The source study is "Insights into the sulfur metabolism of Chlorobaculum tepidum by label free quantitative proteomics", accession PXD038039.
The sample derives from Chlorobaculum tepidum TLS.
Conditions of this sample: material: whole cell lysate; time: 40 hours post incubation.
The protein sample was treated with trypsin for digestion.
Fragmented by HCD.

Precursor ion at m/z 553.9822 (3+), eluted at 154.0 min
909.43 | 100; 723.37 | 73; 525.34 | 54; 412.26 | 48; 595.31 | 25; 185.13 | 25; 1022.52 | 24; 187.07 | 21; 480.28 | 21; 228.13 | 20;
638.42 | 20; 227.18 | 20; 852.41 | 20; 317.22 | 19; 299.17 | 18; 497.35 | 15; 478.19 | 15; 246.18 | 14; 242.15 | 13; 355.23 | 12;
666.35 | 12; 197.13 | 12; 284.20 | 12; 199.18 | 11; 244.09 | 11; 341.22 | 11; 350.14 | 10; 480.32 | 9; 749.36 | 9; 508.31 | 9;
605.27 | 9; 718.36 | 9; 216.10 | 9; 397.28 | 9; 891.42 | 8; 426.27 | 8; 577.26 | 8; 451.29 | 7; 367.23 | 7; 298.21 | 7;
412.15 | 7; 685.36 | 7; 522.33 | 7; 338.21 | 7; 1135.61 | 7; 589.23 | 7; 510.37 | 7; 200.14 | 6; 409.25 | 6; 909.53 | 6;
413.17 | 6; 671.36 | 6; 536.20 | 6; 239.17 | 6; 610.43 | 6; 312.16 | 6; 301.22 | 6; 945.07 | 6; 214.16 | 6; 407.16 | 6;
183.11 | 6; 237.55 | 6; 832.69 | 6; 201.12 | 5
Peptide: LAVQILLGEGADYAVK
ID confidence: 0.99
PTMs: none
Theoretical neutral mass: 1658.9243 Da
Share of listed intensity explained: 75%
Cleavages seen: 13 of 15
Source protein: TIGR01777 family protein (CT0131, Q8KG37)
Species: Chlorobaculum tepidum
Interpreted peaks: 185.13 -> b2, 187.07 -> internal GE, 199.18 -> internal IL-CO, 200.14 -> internal VQ-CO, 214.16 -> internal QI-CO, 227.18 -> internal IL, 228.13 -> internal VQ, 242.15 -> internal QI, 244.09 -> internal GEG, 246.18 -> y2, 284.20 -> b3, 299.17 -> internal AVQ, 317.22 -> y3, 341.22 -> internal VQI, 350.14 -> internal ADY, 355.23 -> internal QIL, 397.28 -> internal ILLG, 407.16 -> internal GADY, 412.26 -> b4, 480.28 -> y4, 497.35 -> a5, 508.31 -> b5-NH3, 525.34 -> b5, 595.31 -> y5, 610.43 -> a6, 638.42 -> b6, 666.35 -> y6, 723.37 -> y7, 852.41 -> y8, 891.42 -> y9-H2O, 909.43 -> y9, 1022.52 -> y10, 1135.61 -> y11